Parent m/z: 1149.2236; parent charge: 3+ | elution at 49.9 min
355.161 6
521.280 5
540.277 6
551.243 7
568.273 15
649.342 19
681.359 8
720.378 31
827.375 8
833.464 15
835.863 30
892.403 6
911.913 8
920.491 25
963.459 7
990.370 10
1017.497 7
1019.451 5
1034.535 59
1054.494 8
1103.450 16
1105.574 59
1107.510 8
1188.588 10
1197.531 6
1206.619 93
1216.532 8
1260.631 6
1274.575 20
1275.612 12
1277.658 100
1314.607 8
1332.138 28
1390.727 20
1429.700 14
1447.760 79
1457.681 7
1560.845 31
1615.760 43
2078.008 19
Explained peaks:
521.280  y5
649.342  y7 +GA
720.378  y8 +A
833.464  y9 +L
920.491  y10 +S
1034.535  y11 +N
1105.574  y12 +A
1206.619  y13 +T
1277.658  y14 +A
1390.727  y15 +L
1447.760  y16 +G
1560.845  y17 +L
2078.008  y21
1275.612  y25²⁺
1332.138  y26²⁺ +I
1615.760  y32²⁺
1017.497  y11-NH3
1260.631  y14-NH3
1429.700  y28-H2O²⁺
1019.451  b19-H2O²⁺
355.161  int(PGAE)
568.273  int(PGAENV)
Top hit: NTPGAENVIFSTHC[+57.0215]QNDLGLATANSLAGAFAGAR
Probability correct: 0.90
Modifications: carbamidomethylation on C14
Mass error: +0.3 ppm
Matched intensity: 79%
Bonds covered: 16 of 33
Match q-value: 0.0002
Protein: 2-isopropylmalate synthase (PPAR00522_LOCUS18002, A0A7S0VD69)
Measured neutral mass: 3444.649 Da

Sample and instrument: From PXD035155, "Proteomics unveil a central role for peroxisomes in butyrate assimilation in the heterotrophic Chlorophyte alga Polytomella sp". Taxonomy: Polytomella sp. SAG 198.80. Protein digestion was performed with trypsin. Source instrument: Q Exactive HF.